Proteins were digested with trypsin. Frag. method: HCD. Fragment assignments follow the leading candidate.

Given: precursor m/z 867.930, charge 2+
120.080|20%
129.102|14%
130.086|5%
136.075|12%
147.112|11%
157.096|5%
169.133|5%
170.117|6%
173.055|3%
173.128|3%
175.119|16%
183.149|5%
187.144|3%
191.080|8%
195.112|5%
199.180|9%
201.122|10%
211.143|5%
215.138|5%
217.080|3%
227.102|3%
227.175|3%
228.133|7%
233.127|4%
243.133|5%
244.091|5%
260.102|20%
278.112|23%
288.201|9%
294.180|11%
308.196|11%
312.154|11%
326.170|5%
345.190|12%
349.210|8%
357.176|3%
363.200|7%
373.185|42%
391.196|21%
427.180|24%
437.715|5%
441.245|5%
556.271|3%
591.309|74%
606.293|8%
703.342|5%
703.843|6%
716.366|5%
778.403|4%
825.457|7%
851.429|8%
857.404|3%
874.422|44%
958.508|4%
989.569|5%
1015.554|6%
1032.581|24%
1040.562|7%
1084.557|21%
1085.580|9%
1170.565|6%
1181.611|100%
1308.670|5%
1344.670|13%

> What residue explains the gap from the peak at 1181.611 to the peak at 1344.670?
They sit 163.059 apart, and that matches tyrosine (Y) (residue mass 163.063).

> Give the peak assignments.
175.119: y1; 288.201: y2; 591.309: y5; 874.422: y8; 437.715: y8^2; 1084.557: y10; 1181.611: y11; 1344.670: y12; 191.080: b1; 278.112: b2; 391.196: b3; 958.508: b8; 857.404: y8-NH3; 260.102: b2-H2O; 373.185: b3-H2O; 363.200: a3; 173.128: int. SI-CO; 183.149: int. PI-CO; 195.112: int. PP; 201.122: int. SI; 211.143: int. PI; 217.080: int. ES; 308.196: int. PPI; 120.080: imm(F); 136.075: imm(Y)

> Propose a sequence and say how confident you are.
(carb)-FSIYPPIPGEESSLR
Chance of being right: 90%
Also possible: none found